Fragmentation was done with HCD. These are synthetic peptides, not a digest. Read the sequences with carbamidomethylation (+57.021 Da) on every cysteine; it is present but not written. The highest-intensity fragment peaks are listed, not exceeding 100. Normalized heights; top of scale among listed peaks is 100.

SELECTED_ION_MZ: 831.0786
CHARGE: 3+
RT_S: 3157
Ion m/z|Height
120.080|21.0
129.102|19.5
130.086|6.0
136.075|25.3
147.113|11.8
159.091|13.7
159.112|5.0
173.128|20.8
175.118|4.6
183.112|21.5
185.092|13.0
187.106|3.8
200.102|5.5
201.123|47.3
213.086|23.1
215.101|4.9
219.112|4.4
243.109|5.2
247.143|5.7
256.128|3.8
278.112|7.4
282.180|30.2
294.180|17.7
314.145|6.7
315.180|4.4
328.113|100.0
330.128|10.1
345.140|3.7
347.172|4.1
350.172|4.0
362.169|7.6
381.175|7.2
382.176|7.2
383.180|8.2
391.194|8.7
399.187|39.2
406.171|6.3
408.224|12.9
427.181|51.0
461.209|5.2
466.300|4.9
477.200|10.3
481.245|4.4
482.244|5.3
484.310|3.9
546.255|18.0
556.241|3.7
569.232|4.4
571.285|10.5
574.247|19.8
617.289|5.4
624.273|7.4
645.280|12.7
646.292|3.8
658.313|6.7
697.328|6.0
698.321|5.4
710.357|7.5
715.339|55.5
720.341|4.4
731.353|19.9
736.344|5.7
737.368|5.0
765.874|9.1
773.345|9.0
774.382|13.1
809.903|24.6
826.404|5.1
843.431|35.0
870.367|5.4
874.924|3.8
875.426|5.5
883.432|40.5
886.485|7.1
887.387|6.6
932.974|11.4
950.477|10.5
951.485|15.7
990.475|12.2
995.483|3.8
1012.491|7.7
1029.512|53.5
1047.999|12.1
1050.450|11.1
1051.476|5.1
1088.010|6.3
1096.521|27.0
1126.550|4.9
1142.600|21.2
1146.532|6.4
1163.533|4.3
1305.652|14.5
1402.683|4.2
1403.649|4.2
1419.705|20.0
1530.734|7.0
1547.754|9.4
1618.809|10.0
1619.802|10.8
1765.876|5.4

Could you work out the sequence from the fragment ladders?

A precursor at m/z 831.0786 with charge 3+ means a neutral mass of 2490.214 Da.

In the y series, reading runs from the C-terminus and begins at water plus a proton (19.018):
y1 147.113: +128.095 = K
y2 294.180: +147.067 = F
y3 408.224: +114.044 = N
y4 571.285: +163.061 = Y
y5 658.313: +87.028 = S
y6 715.339: +57.026 = G
y7 843.431: +128.092 = K
y8 1029.512: +186.081 = W
y9 1142.600: +113.088 = L/I
y10 1305.652: +163.052 = Y
y11 1419.705: +114.053 = N
y12 1547.754: +128.049 = Q
y13 1618.809: +71.055 = A
y14 1765.876: +147.067 = F
Last y -> MH+ (whole peptide): 725.35 = a gap of unknown composition

Together the steps give (725.35 Da)FAQNYLWKGSYNFK, with each open stretch written as its mass. Read L as L or I.

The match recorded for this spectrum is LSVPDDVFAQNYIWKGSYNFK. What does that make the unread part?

725.35 Da is LSVPDDV, whose residues add up to 725.360.
Total: 2490.222 Da calculated, 2490.214 Da from the precursor.

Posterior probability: 99%
Assignments:
120.080: imm(F)
129.102: y_1-H2O+
130.086: y_1-NH3+
136.075: imm(Y)
147.113: y_1+
159.091: imm(W)
159.112: internal SV-CO
173.128: a_2+
183.112: b_2-H2O+
185.092: internal PD-CO
187.106: internal SV
200.102: internal AQ
201.123: b_2+
213.086: internal PD
215.101: internal DV
219.112: internal FA
243.109: internal QN
247.143: internal VF
278.112: internal NY
282.180: b_3-H2O+
294.180: y_2+
314.145: internal AQN
315.180: internal WK
328.113: internal PDD
330.128: internal DDV
347.172: internal FAQ
362.169: internal DVF
391.194: y_3-NH3+
399.187: internal SVPD
406.171: internal QNY
408.224: y_3+
427.181: internal VPDD
461.209: internal FAQN
477.200: internal DDVF
571.285: y_4+
574.247: internal PDDVF
658.313: y_5+
697.328: y_6-H2O+
698.321: y_6-NH3+
710.357: y_11++
715.339: y_6+
731.353: y_18+++
765.874: y_12-NH3++
774.382: y_12++
809.903: y_13++
826.404: y_7-NH3+
843.431: y_7+
874.924: y_14-NH3++
875.426: y_14-NH3++ isotope
883.432: y_14++
932.974: y_15++
990.475: y_16++
1012.491: y_8-NH3+
1029.512: y_8+
1047.999: y_17++
1088.010: y_18-NH3++
1096.521: y_18++
1142.600: y_9+
1305.652: y_10+
1402.683: y_11-NH3+
1419.705: y_11+
1530.734: y_12-NH3+
1547.754: y_12+
1618.809: y_13+
1619.802: y_13+ isotope
1765.876: y_14+